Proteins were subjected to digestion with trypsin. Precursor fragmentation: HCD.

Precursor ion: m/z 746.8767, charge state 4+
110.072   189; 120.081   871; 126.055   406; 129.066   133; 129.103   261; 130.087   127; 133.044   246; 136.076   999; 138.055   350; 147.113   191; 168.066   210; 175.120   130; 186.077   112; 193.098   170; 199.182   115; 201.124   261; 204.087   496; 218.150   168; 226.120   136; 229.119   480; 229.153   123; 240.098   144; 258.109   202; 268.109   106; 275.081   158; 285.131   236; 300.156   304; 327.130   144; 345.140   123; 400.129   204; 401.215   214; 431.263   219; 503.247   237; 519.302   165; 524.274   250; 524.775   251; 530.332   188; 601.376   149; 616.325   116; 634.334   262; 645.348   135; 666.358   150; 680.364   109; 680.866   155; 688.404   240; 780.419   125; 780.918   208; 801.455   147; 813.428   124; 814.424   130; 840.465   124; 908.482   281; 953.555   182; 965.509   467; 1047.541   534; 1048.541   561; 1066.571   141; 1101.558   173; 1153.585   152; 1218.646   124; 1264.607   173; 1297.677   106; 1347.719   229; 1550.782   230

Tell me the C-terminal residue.
That is lysine (K).

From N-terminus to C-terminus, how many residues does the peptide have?
It contains 29 residues.

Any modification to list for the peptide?
Yes, the following: carbamidomethylation on C11 and carbamidomethylation on C15.

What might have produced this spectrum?
* IDAASPLEKVC(cam)LIGC(cam)GFSTGYGSAVNVAK	high

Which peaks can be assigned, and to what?
147.113 is y1; 218.150 is y2; 431.263 is y4; 530.332 is y5; 601.376 is y6; 688.404 is y7; 908.482 is y9; 965.509 is y10; 1066.571 is y11; 1153.585 is y12; 229.119 is b2; 300.156 is b3; 1297.677 is b12; 814.424 is b15++; 129.103 is y1-H2O; 130.087 is y1-NH3; 1048.541 is y11-H2O; 524.775 is y11-H2O++; 201.124 is a2; 258.109 is internal-DAA; 275.081 is internal-GC(cam)G; 345.140 is internal-DAAS; 120.081 is imm F; 133.044 is imm C(cam); 136.076 is imm Y